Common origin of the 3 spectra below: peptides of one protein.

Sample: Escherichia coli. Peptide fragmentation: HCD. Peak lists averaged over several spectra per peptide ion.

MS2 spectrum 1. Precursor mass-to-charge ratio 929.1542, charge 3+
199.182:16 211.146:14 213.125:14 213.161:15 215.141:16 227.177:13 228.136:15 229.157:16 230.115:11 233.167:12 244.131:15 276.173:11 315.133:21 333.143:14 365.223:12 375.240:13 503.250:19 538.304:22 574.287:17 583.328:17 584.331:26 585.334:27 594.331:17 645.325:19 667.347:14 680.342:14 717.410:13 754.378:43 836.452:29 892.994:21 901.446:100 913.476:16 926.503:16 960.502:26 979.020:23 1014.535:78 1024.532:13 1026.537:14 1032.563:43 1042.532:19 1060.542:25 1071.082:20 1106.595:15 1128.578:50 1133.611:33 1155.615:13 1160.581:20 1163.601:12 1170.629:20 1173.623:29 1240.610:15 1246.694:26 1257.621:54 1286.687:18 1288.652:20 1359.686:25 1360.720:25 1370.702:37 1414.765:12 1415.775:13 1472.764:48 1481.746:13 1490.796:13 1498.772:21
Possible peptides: {"LRFTAQGADAEQALKAIGDAIAAGLGEGA": "99%"}
Labelled peaks:
199.182 16 n/a
211.146 14 n/a
213.125 14 n/a
213.161 15 n/a
215.141 16 n/a
227.177 13 n/a
228.136 15 int(GLG)
229.157 16 n/a
230.115 11 n/a
233.167 12 n/a
244.131 15 n/a
276.173 11 n/a
315.133 21 y(4)-H2O
333.143 14 y(4)
365.223 12 n/a
375.240 13 n/a
503.250 19 y(6)
538.304 22 n/a
574.287 17 y(7)
583.328 17 n/a
584.331 26 n/a
585.334 27 n/a
594.331 17 n/a
645.325 19 y(8)
667.347 14 n/a
680.342 14 b(13)++
717.410 13 b(6)
754.378 43 n/a
836.452 29 b(16)++
892.994 21 b(17)++
901.446 100 n/a
913.476 16 n/a
926.503 16 n/a
960.502 26 b(9)
979.020 23 b(19)++
1014.535 78 b(20)++
1024.532 13 n/a
1026.537 14 n/a
1032.563 43 n/a
1042.532 19 n/a
1060.542 25 n/a
1071.082 20 b(21)++
1106.595 15 b(22)++
1128.578 50 n/a
1133.611 33 b(23)-NH3++
1155.615 13 n/a
1160.581 20 b(11)
1163.601 12 n/a
1170.629 20 b(24)++
1173.623 29 n/a
1240.610 15 n/a
1246.694 26 n/a
1257.621 54 n/a
1286.687 18 n/a
1288.652 20 n/a
1359.686 25 b(13)
1360.720 25 n/a
1370.702 37 n/a
1414.765 12 n/a
1415.775 13 n/a
1472.764 48 b(14)
1481.746 13 n/a
1490.796 13 n/a
1498.772 21 n/a

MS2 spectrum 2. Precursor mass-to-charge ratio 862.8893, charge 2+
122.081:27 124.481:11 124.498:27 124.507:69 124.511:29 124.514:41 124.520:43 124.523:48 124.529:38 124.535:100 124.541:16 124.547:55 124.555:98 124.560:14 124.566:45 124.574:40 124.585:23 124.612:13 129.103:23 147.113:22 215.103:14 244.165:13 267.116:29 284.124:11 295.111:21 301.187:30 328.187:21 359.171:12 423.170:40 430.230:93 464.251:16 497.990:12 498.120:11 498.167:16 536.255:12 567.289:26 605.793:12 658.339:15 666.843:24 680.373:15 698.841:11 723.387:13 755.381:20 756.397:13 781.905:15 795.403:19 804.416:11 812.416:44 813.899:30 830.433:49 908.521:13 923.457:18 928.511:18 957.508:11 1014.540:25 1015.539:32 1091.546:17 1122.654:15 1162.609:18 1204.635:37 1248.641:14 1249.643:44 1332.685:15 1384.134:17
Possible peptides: {"M(+15.99)FQLS(+79.97)VQDIHPGEK": "99%"}
Labelled peaks:
122.081 27 n/a
124.481 11 n/a
124.498 27 n/a
124.507 69 n/a
124.511 29 n/a
124.514 41 n/a
124.520 43 n/a
124.523 48 n/a
124.529 38 n/a
124.535 100 n/a
124.541 16 n/a
124.547 55 n/a
124.555 98 n/a
124.560 14 n/a
124.566 45 n/a
124.574 40 n/a
124.585 23 n/a
124.612 13 n/a
129.103 23 y(1)-H2O
147.113 22 y(1)
215.103 14 n/a
244.165 13 n/a
267.116 29 a(2)
284.124 11 int(PGE)
295.111 21 b(2)
301.187 30 n/a
328.187 21 n/a
359.171 12 b(3)-CH4SO
423.170 40 b(3)
430.230 93 y(4)
464.251 16 n/a
497.990 12 n/a
498.120 11 n/a
498.167 16 n/a
536.255 12 b(4)
567.289 26 y(5)
605.793 12 n/a
658.339 15 n/a
666.843 24 y(12)-H3PO4++
680.373 15 y(6)
698.841 11 n/a
723.387 13 n/a
755.381 20 n/a
756.397 13 n/a
781.905 15 n/a
795.403 19 y(7)
804.416 11 n/a
812.416 44 n/a
813.899 30 parent-H3PO4++
830.433 49 n/a
908.521 13 n/a
923.457 18 y(8)
928.511 18 n/a
957.508 11 n/a
1014.540 25 n/a
1015.539 32 n/a
1091.546 17 y(10)-H3PO4
1122.654 15 n/a
1162.609 18 n/a
1204.635 37 y(11)-H3PO4
1248.641 14 n/a
1249.643 44 n/a
1332.685 15 y(12)-H3PO4
1384.134 17 n/a

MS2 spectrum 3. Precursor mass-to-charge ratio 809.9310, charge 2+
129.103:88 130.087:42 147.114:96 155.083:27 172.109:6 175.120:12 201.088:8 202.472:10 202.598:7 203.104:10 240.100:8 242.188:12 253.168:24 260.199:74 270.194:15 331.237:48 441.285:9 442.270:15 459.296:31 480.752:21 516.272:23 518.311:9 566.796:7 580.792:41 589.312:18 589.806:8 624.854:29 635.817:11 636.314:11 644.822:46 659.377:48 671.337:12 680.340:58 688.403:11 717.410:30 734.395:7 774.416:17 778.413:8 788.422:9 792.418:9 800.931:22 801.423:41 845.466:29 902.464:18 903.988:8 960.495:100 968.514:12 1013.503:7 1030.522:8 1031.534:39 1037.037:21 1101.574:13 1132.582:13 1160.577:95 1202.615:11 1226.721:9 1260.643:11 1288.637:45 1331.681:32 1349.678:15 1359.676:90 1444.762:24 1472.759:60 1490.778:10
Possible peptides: {"LRFTAQGADAEQALK": "99%"}
Labelled peaks:
129.103 88 y(1)-H2O
130.087 42 y(1)-NH3
147.114 96 y(1)
155.083 27 n/a
172.109 6 n/a
175.120 12 n/a
201.088 8 int(AE)
202.472 10 n/a
202.598 7 n/a
203.104 10 n/a
240.100 8 n/a
242.188 12 y(2)-H2O
253.168 24 b(2)-NH3
260.199 74 y(2)
270.194 15 b(2)
331.237 48 y(3)
441.285 9 y(4)-H2O
442.270 15 y(4)-NH3
459.296 31 y(4)
480.752 21 b(9)++
516.272 23 b(10)++
518.311 9 b(4)
566.796 7 n/a
580.792 41 b(11)++
589.312 18 n/a
589.806 8 n/a
624.854 29 n/a
635.817 11 b(12)-H2O++
636.314 11 b(12)-NH3++
644.822 46 b(12)++
659.377 48 y(6)
671.337 12 b(13)-H2O++
680.340 58 b(13)++
688.403 11 n/a
717.410 30 b(6)
734.395 7 n/a
774.416 17 n/a
778.413 8 n/a
788.422 9 n/a
792.418 9 n/a
800.931 22 parent-H2O++
801.423 41 parent-NH3++
845.466 29 b(8)
902.464 18 y(9)
903.988 8 n/a
960.495 100 b(9)
968.514 12 n/a
1013.503 7 n/a
1030.522 8 y(10)
1031.534 39 b(10)
1037.037 21 n/a
1101.574 13 n/a
1132.582 13 a(11)
1160.577 95 b(11)
1202.615 11 y(12)
1226.721 9 n/a
1260.643 11 a(12)
1288.637 45 b(12)
1331.681 32 a(13)
1349.678 15 y(13)
1359.676 90 b(13)
1444.762 24 a(14)
1472.759 60 b(14)
1490.778 10 n/a

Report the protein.
Multiphosphoryl transfer protein (fruB, P69811).

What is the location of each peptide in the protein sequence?
MFQLSVQDIHPGEK (1-14), LRFTAQGADAEQALK (348-362), LRFTAQGADAEQALKAIGDAIAAGLGEGA (348-376).

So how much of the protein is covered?
In residues: 43 of 376, or 11%.